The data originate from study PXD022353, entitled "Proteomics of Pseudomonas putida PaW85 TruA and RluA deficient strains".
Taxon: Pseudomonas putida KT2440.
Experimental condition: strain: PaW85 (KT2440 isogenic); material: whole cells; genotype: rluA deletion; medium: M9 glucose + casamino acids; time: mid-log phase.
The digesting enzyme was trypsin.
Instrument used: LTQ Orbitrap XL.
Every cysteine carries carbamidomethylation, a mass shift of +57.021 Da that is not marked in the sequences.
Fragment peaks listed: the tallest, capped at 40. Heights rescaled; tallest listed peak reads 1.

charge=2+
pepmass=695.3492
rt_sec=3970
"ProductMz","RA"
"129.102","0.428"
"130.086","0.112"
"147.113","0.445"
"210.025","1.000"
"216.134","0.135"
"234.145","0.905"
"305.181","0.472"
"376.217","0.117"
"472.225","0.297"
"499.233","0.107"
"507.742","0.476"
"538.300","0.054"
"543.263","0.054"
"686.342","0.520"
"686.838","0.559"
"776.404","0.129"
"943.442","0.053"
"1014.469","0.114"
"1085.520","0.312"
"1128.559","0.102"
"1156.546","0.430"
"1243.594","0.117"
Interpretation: QFRGYYQAAASK (prob. 90%)
Modified residues: none | Chemical formula: C63H92N18O18 | Theoretical neutral mass: 1388.6837 Da | Mass error: +0.1 ppm | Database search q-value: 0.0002 | From protein: Small ribosomal subunit protein uS4 (rpsD, Q88QL2) | Position in protein: 71-82 | Order taken from the database: Q1-Q7
Fragment ions: y1-H2O 129.102 | y1-NH3 130.086 | y1 147.113 | y2-H2O 216.134 | y2 234.145 | y3 305.181 | y4 376.217 | b7^2+ 472.225 | b8-NH3^2+ 499.233 | b8^2+ 507.742 | b9^2+ 543.263 | p-H2O^2+ 686.342 | p-NH3^2+ 686.838 | b7 943.442 | b8 1014.469 | b9 1085.520 | a10 1128.559 | b10 1156.546 | b11 1243.594